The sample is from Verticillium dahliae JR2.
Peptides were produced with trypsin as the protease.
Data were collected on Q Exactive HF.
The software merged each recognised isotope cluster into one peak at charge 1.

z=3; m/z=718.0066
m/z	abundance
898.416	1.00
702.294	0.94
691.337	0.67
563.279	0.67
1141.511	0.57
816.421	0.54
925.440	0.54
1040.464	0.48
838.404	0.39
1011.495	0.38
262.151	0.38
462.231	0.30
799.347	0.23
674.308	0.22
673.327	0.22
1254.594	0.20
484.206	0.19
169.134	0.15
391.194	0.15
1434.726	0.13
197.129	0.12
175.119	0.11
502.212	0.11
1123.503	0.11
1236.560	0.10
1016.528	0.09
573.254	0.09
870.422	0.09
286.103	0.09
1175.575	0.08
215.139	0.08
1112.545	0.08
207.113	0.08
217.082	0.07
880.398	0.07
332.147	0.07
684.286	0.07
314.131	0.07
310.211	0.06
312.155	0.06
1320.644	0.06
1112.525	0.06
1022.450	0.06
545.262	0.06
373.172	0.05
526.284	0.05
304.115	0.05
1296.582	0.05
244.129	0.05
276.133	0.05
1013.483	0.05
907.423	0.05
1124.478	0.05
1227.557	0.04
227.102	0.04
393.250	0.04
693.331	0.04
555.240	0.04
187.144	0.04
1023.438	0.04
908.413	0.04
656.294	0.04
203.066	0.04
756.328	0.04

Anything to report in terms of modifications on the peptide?
No, none to report.

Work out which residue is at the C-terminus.
It is arginine (R).

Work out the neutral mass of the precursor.
Evaluating 3 × (m/z − 1.00728) gives 2150.998 Da.

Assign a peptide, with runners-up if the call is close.
KDEEAEPVLTDSFQTAESR, high

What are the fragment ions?
y1 +R at 175.119; y2 +S at 262.151; y3 +E at 391.194; y4 +A at 462.231; y5 +T at 563.279; y6 +Q at 691.337; y7 +F at 838.404; y8 +S at 925.440; y9 +D at 1040.464; y10 +T at 1141.511; y11 +L at 1254.594; b2 +KD at 244.129; b3 +E at 373.172; b4 +E at 502.212; b5 +A at 573.254; b6 +E at 702.294; b7 +P at 799.347; b8 +V at 898.416; b9 +L at 1011.495; b10 +T at 1112.545; y6-H2O at 673.327; y6-NH3 at 674.308; y8-H2O at 907.423; y8-NH3 at 908.413; y9-H2O at 1022.450; y9-NH3 at 1023.438; y10-H2O at 1123.503; y10-NH3 at 1124.478; b2-NH3 at 227.102; b4-H2O at 484.206; b5-H2O at 555.240; b6-H2O at 684.286; b8-H2O at 880.398; a8 at 870.422; internal PV-CO at 169.134; internal LT-CO at 187.144; internal PV at 197.129; internal DS at 203.066; internal LT at 215.139; internal TD at 217.082; internal FQ at 276.133; internal TDS-H2O at 286.103; internal TDS at 304.115; internal PVL at 310.211; internal PVLTD at 526.284

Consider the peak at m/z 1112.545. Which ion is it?
The ion observed at m/z 1112.545 is b10. It represents the first 10 residues (KDEEAEPVLT), charge 1+.